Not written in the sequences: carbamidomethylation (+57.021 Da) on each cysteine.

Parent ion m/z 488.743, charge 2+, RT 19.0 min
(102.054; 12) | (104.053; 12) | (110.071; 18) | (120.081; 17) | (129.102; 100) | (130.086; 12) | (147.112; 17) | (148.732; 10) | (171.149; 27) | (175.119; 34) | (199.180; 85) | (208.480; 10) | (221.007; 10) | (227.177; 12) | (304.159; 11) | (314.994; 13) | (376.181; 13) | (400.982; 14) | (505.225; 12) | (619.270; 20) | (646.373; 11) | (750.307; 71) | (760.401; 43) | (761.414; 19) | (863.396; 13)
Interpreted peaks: 147.112: y1+, 376.181: y3+, 505.225: y4+, 619.270: y5+, 750.307: y6+, 863.396: y7+, 227.177: b2+, 129.102: y1-H2O+, 130.086: y1-NH3+, 199.180: a2+, 102.054: immonium E, 104.053: immonium M
Candidate: LIMNENDK (firm, 99%)
Mods: none | Monoisotopic mass: 975.4695 Da | Share of listed intensity explained: 62% | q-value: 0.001 | Neutral mass: 975.471 Da | Order not fixed by the main ion series: N6-D7

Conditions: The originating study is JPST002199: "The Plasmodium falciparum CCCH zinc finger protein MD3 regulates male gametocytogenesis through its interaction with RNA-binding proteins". Recorded for this sample: organism: Plasmodium falciparum. The protein sample was treated with trypsin for digestion. For these spectra the fragmentation method was HCD.